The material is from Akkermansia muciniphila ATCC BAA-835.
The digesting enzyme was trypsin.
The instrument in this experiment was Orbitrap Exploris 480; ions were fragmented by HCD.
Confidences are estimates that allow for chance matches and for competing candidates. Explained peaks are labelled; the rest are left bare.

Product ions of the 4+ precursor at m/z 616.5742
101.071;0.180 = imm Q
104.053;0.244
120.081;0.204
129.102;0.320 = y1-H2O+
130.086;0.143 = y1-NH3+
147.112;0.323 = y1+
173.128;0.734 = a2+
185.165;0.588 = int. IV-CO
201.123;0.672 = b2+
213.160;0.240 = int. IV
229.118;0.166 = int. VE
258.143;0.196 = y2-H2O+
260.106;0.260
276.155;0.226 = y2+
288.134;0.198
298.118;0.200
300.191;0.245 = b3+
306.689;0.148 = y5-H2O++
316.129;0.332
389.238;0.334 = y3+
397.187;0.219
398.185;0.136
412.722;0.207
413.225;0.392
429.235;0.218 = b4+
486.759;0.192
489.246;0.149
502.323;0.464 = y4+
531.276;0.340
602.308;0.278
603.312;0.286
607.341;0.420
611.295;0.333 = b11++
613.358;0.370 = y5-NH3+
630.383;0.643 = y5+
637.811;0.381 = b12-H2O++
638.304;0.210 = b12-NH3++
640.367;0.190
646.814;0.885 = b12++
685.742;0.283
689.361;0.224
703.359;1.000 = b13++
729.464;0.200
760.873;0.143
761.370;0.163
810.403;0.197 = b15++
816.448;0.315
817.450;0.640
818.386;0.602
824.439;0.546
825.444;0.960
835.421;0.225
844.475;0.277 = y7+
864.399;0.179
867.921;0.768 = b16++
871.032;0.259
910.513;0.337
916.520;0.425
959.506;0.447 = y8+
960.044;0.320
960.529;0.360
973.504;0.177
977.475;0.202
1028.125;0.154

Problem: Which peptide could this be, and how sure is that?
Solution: TVVEPNKNHDSAIVDDVQILEK (99%)

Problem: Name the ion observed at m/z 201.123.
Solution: You are looking at b2+ at m/z 201.123, which corresponds to the first 2 residues (TV), charge 1+.

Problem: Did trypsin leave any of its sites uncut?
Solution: It contains 1, located after K7.

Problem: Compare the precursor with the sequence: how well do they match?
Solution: The deviation from the calculated m/z of 616.5736 is +1.0 ppm.

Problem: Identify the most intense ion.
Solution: The ion b13++ gives the peak at m/z 703.359; it corresponds to the first 13 residues (TVVEPNKNHDSAI), charge 2+.